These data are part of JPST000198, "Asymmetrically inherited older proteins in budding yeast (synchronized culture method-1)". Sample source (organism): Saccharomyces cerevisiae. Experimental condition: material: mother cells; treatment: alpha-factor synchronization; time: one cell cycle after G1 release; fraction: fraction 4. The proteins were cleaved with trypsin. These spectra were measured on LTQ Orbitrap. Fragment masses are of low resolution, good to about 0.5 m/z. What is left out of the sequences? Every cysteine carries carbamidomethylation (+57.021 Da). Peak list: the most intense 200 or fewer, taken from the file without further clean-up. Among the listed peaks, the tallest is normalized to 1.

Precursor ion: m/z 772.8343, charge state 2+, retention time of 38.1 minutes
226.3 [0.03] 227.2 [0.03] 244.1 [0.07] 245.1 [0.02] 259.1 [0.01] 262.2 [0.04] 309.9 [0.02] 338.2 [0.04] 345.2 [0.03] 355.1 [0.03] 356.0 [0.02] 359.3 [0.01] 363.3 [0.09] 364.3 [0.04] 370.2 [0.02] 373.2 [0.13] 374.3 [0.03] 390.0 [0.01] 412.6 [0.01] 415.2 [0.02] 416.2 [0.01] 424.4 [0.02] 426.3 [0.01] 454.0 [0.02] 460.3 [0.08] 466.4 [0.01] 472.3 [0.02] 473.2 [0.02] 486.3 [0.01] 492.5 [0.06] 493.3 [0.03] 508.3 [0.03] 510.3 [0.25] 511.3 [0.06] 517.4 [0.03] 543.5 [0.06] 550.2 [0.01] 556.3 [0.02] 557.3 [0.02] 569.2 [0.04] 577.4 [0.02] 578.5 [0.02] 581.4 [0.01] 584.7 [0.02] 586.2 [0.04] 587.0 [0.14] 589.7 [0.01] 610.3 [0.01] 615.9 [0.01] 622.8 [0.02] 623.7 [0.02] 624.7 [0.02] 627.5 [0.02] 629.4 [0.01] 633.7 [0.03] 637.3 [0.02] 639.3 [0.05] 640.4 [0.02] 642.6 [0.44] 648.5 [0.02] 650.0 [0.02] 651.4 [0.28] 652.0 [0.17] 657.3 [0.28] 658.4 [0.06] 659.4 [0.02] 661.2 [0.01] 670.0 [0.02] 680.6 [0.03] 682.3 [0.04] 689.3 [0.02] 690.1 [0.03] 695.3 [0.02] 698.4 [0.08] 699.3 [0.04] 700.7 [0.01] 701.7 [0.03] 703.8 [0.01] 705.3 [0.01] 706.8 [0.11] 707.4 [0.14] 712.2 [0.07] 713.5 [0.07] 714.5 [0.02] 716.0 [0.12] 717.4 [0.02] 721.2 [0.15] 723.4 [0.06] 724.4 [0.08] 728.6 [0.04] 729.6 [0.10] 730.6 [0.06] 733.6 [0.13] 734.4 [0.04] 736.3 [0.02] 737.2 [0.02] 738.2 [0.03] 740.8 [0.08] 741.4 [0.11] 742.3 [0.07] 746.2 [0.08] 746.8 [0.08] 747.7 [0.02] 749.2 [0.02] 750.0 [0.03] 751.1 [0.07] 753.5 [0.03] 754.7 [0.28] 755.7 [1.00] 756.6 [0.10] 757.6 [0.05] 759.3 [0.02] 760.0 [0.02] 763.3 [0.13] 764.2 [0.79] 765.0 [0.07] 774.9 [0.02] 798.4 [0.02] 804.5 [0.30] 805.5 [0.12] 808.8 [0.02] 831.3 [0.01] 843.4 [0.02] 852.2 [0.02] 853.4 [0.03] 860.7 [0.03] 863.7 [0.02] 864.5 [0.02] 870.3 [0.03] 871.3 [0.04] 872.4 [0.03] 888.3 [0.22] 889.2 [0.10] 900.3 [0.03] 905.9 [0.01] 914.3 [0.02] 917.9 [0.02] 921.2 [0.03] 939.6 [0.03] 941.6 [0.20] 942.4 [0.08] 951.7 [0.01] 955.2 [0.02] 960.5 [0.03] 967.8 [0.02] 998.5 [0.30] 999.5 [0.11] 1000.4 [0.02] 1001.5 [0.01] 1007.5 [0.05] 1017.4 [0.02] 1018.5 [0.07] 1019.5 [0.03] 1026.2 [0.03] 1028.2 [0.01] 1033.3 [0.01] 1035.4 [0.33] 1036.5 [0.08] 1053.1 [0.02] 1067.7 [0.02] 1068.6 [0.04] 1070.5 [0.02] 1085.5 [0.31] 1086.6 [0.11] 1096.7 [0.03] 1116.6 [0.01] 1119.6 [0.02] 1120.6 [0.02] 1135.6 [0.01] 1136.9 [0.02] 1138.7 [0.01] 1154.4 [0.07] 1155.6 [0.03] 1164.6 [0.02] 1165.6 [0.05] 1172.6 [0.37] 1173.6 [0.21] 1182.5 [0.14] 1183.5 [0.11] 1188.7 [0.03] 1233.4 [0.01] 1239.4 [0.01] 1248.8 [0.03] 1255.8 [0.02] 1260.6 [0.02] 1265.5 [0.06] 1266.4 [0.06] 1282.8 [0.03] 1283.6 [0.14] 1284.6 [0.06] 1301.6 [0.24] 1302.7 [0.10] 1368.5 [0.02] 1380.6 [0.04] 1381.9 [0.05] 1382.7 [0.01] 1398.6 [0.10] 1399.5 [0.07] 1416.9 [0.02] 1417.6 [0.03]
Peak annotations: 262.2 is y2 +DK; 363.3 is y3 +T; 510.3 is y4 +F; 657.3 is y5 +F; 804.5 is y6 +F; 941.6 is y7 +H; 998.5 is y8 +G; 1085.5 is y9 +S; 1172.6 is y10 +S; 587.0 is y10++; 1301.6 is y11 +E; 651.4 is y11++; 716.0 is y12++ +E; 244.1 is b2 +NE; 373.2 is b3 +E; 460.3 is b4 +S; 741.4 is b7 +SGH; 888.3 is b8 +F; 1035.4 is b9 +F; 1182.5 is b10 +F; 1283.6 is b11 +T; 1398.6 is b12 +D; 639.3 is y5-H2O; 227.2 is b2-NH3; 355.1 is b3-H2O; 586.2 is b6-H2O; 870.3 is b8-H2O; 1018.5 is b9-NH3; 1164.6 is b10-H2O; 1165.6 is b10-NH3; 1265.5 is b11-H2O; 1380.6 is b12-H2O; 1007.5 is a9; 642.6 is b11++ or y11-H2O++; 764.2 is precursor-H2O++; 374.3 is b3 13C; 511.3 is y4 13C; 640.4 is y5-H2O 13C; 658.4 is y5 13C; 805.5 is y6 13C; 889.2 is b8 13C; 942.4 is y7 13C; 999.5 is y8 13C; 1019.5 is b9-NH3 13C; 1036.5 is b9 13C; 1086.6 is y9 13C; 1173.6 is y10 13C; 1183.5 is b10 13C; 1302.7 is y11 13C; 1399.5 is b12 13C
Sequence: NEESSGHFFFTDK
Estimated probability: 99%
Chemical formula: C69H93N17O24
Precursor error: -2.5 ppm
Bonds covered: 12 of 12
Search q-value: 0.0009
Protein match: U3 small nucleolar RNA-associated protein 4 (UTP4, Q06679)
Position in protein: 725-737
Protein's organism: Saccharomyces cerevisiae